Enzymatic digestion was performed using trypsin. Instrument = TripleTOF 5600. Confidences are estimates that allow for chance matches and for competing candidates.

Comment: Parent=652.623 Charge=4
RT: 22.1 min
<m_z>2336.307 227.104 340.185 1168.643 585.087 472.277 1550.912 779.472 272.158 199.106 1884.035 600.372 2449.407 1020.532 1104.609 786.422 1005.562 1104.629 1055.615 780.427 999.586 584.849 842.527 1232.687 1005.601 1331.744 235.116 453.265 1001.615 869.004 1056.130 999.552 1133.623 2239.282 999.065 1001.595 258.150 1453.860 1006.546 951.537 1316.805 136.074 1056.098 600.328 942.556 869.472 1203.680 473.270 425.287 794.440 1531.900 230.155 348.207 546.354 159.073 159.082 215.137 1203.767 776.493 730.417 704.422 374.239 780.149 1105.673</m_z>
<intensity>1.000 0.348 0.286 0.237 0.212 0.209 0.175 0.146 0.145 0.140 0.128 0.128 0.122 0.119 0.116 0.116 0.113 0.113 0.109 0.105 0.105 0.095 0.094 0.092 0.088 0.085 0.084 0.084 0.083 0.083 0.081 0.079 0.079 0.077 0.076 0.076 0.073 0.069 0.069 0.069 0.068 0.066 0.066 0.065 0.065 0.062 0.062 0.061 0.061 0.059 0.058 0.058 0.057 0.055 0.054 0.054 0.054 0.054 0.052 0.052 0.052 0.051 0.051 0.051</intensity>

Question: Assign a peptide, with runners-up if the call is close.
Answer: SAIPELLFWPHLVVYLEKPVEK
ID confidence: 0.99
Next best: none

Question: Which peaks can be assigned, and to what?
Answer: 2336.307 y19 | 227.104 internal PE | 340.185 internal IPE | 1168.643 y19++ | 472.277 y4 | 1550.912 y13 | 272.158 b3 | 199.106 internal PE-CO | 1884.035 y15 | 600.372 y5 | 2449.407 y20 | 786.422 internal PELLFW | 1005.562 y8 | 1104.629 y9 | 1055.615 y17++ | 869.004 y14++ | 2239.282 y18 | 999.065 y16++ | 1453.860 y12 | 1316.805 y11 | 136.074 Imm-Y | 1203.680 y10